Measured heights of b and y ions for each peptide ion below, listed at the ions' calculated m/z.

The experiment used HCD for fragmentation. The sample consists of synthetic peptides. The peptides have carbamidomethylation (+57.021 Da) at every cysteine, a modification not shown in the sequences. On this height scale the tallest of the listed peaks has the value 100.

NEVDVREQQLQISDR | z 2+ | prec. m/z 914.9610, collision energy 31
175.119=21 (y1);
244.093=8 (b2);
290.146=1 (y2);
343.161=2 (b3);
377.178=4 (y3);
458.188=3 (b4);
490.262=3 (y4);
549.762=1 (b9(2+));
557.257=1 (b5);
606.304=1 (b10(2+));
618.321=3 (y5);
636.836=4 (y10(2+));
670.334=1 (b11(2+));
686.371=100 (y11(2+));
713.358=2 (b6);
726.876=1 (b12(2+));
731.405=2 (y6);
743.884=3 (y12(2+));
793.418=12 (y13(2+));
842.400=2 (b7);
857.940=1 (y14(2+));
859.463=3 (y7);
970.459=2 (b8);
987.522=4 (y8);
1098.517=3 (b9);
1116.564=6 (y9);
1211.601=4 (b10);
1339.660=3 (b11);
1452.744=2 (b12);
1539.776=1 (b13);
1654.803=12 (b14)

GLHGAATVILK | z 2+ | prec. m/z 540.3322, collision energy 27
147.113=10 (y1);
171.113=1 (b2);
260.197=12 (y2);
308.172=23 (b3);
354.195=1 (b8(2+));
365.193=5 (b4);
373.281=4 (y3);
410.737=2 (b9(2+));
436.230=4 (b5);
455.279=100 (y9(2+));
467.279=1 (b10(2+));
472.349=1 (y4);
507.267=3 (b6);
511.821=2 (y10(2+));
573.397=2 (y5);
608.315=2 (b7);
644.434=4 (y6);
707.383=10 (b8);
715.471=6 (y7);
772.493=40 (y8);
820.468=16 (b9);
909.552=4 (y9);
933.552=5 (b10)

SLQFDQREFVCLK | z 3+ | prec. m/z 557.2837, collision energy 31
147.113=21 (y1);
201.123=23 (b2);
260.197=10 (y2);
329.182=5 (b3);
420.228=14 (y3);
476.250=4 (b4);
476.258=4 (y7(2+));
519.296=5 (y4);
540.287=42 (y8(2+));
597.800=14 (y9(2+));
666.364=3 (y5);
671.335=68 (y10(2+));
705.827=2 (b11(2+));
735.364=100 (y11(2+));
791.906=3 (y12(2+));
795.407=2 (y6)

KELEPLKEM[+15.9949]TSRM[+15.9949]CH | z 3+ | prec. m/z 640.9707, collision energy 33
156.077=100 (y1);
258.145=27 (b2);
316.107=8 (y2);
371.229=13 (b3);
500.271=26 (b4);
606.252=15 (y9(2+));
662.794=5 (y10(2+));
710.408=16 (b6);
711.320=90 (y11(2+));
775.842=13 (y12(2+));
807.324=13 (y6);
832.384=23 (y13(2+));
896.905=31 (y14(2+));
954.359=8 (y7);
1083.402=6 (y8)

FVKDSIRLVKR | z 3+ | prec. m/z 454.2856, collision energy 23
175.119=10 (y1);
247.144=9 (b2);
436.295=12 (y7(2+));
490.266=4 (b4);
493.809=17 (y8(2+));
557.856=100 (y9(2+));
593.869=7 (b10(2+));
607.391=15 (y10(2+))

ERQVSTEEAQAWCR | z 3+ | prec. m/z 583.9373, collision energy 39
175.119=100 (y1);
286.151=15 (b2);
335.150=29 (y2);
414.210=16 (b3);
513.278=26 (b4);
521.229=55 (y3);
592.266=80 (y4);
600.310=21 (b5);
701.358=23 (b6);
720.325=43 (y5);
791.362=35 (y6);
830.400=46 (b7);
920.404=17 (y7);
959.443=34 (b8);
1030.480=12 (b9)

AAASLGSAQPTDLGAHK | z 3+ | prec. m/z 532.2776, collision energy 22
143.081=29 (b2);
147.113=2 (y1);
214.119=14 (b3);
301.151=10 (b4);
412.230=2 (y4);
414.235=10 (b5);
419.725=10 (y8(2+));
471.256=2 (b6);
483.754=3 (y9(2+));
519.272=8 (y10(2+));
525.314=3 (y5);
558.288=2 (b7);
562.788=11 (y11(2+));
591.299=100 (y12(2+));
629.325=3 (b8);
640.341=2 (y6);
647.841=38 (y13(2+));
691.357=54 (y14(2+));
726.876=70 (y15(2+));
757.384=3 (b9);
762.394=9 (y16(2+));
838.442=28 (y8);
966.500=2 (y9)

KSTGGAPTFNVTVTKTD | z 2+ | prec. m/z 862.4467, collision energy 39
134.045=10 (y1);
216.134=27 (b2);
235.092=33 (y2);
317.182=9 (b3);
363.187=75 (y3);
431.225=12 (b5);
464.235=42 (y4);
481.241=14 (b10(2+));
502.262=100 (b6);
563.293=15 (y10(2+));
563.304=15 (y5);
581.299=18 (b12(2+));
599.315=13 (b7);
664.351=20 (y6);
700.362=67 (b8);
847.431=73 (b9);
961.474=84 (b10);
1060.542=18 (b11);
1161.590=11 (b12)

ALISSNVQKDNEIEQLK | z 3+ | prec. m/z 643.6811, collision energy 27
147.113=2 (y1);
185.128=26 (b2);
260.197=2 (y2);
298.213=5 (b3);
388.255=1 (y3);
517.298=4 (y4);
558.798=2 (y9(2+));
622.828=2 (y10(2+));
630.382=6 (y5);
672.362=5 (y11(2+));
729.383=8 (y12(2+));
772.899=26 (y13(2+));
816.415=98 (y14(2+));
872.957=100 (y15(2+));
873.468=45 (y7);
929.499=2 (y16(2+));
988.495=6 (y8);
1116.589=7 (y9);
1244.648=5 (y10)

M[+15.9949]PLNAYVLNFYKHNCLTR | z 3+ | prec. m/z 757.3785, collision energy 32
175.119=39 (y1);
245.095=39 (b2);
276.167=25 (y2);
358.180=41 (b3);
400.695=28 (y6(2+));
464.743=14 (y7(2+));
472.222=13 (b4);
543.260=11 (b5);
663.324=34 (y5);
676.830=9 (y10(2+));
733.372=54 (y11(2+));
782.906=43 (y12(2+));
800.383=91 (y6);
864.438=70 (y13(2+));
899.956=47 (y14(2+));
928.478=51 (y7);
956.978=100 (y15(2+));
1013.520=35 (y16(2+));
1062.046=10 (y17(2+));
1091.542=33 (y8);
1238.610=13 (y9);
1352.653=11 (y10);
1465.737=9 (y11)

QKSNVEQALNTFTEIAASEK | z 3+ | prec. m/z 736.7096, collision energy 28
147.113=12 (y1);
276.155=3 (y2);
363.187=22 (y3);
407.706=13 (b7(2+));
424.722=2 (y8(2+));
434.225=27 (y4);
443.225=27 (b8(2+));
498.256=3 (y9(2+));
499.767=8 (b9(2+));
505.262=36 (y5);
548.780=2 (y10(2+));
556.788=8 (b10(2+));
557.304=11 (b5);
607.312=18 (b11(2+));
618.346=32 (y6);
662.343=7 (y12(2+));
686.347=11 (b6);
731.370=17 (b13(2+));
747.388=41 (y7);
814.405=11 (b7);
848.436=100 (y8);
885.442=25 (b8);
995.504=54 (y9);
998.527=15 (b9);
1096.552=36 (y10);
1112.569=13 (b10);
1210.595=54 (y11);
1213.617=8 (b11);
1323.679=4 (y12)

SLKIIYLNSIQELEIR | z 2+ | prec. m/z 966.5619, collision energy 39
175.119=46 (y1);
201.123=14 (b2);
288.203=58 (y2);
329.218=22 (b3);
417.246=7 (y3);
442.302=98 (b4);
530.330=23 (y4);
555.386=13 (b5);
659.372=10 (y5);
787.431=14 (y6);
900.515=16 (y7);
987.547=29 (y8);
1101.590=58 (y9);
1214.674=61 (y10);
1377.737=100 (y11);
1490.821=74 (y12);
1603.905=31 (y13);
1732.000=3 (y14)

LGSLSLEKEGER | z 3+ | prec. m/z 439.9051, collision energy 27
171.113=7 (b2);
175.119=2 (y1);
258.145=2 (b3);
304.162=1 (y2);
309.664=1 (y5(2+));
361.183=4 (y3);
371.229=1 (b4);
374.185=1 (y6(2+));
430.727=3 (y7(2+));
458.261=1 (b5);
474.243=15 (y8(2+));
490.226=5 (y4);
530.785=8 (y9(2+));
571.345=1 (b6);
574.301=29 (y10(2+));
602.812=100 (y11(2+));
618.321=6 (y5);
700.388=1 (b7);
747.363=7 (y6);
860.447=3 (y7);
947.479=5 (y8);
1060.563=1 (y9)

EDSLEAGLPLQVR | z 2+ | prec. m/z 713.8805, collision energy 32
175.119=10 (y1);
245.077=11 (b2);
274.187=5 (y2);
332.109=21 (b3);
402.246=5 (y3);
445.193=6 (b4);
515.330=2 (y4);
574.235=3 (b5);
612.383=100 (y5);
645.273=2 (b6);
702.294=3 (b7);
725.467=13 (y6);
782.488=73 (y7);
815.378=1 (b8);
853.525=69 (y8);
982.568=45 (y9);
1095.652=6 (y10);
1182.684=3 (y11)